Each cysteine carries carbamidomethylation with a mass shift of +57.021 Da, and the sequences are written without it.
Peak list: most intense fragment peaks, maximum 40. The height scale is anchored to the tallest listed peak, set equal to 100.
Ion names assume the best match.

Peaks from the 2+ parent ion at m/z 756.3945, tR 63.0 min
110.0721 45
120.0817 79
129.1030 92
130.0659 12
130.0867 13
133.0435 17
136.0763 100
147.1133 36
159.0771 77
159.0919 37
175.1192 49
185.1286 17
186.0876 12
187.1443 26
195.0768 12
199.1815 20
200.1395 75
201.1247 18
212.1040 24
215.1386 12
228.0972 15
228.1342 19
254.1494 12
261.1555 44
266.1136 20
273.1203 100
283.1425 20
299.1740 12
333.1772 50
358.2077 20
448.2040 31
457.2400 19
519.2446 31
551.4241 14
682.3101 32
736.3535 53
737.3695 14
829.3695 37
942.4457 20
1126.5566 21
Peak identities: 147.1133: y1 +K, 333.1772: y3 +GE, 448.2040: y4 +D, 519.2446: y5 +A, 682.3101: y6 +Y, 829.3695: y7 +F, 942.4457: y8 +I, 1126.5566: y10 +AL, 159.0771: b2 +SA, 273.1203: b3 +N, 457.2400: b5 +IA, 129.1030: y1-H2O, 130.0867: y1-NH3, 185.1286: IA internal, 186.0876: AN internal, 200.1395: NI-CO internal, 228.1342: NI internal, 299.1740: ANI internal, 120.0817: F immonium, 136.0763: Y immonium
Best candidate: SANIALIFYADGEK
Posterior probability: 99%
Other possibilities: n/a
Mods: none
Elemental formula: C69H106N16O22
Mass error: +5.1 ppm
Bond coverage: 11 of 13
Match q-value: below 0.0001
Stretches of unproven order: S1-A2, G12-E13

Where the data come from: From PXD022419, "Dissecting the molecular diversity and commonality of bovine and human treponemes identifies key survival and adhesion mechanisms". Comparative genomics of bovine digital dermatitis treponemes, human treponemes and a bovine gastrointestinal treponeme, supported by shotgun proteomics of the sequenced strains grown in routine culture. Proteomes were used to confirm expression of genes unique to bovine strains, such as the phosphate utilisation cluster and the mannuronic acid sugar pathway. The sample: material: cell pellet. Protein cleavage by trypsin. Instrument used: Q Exactive.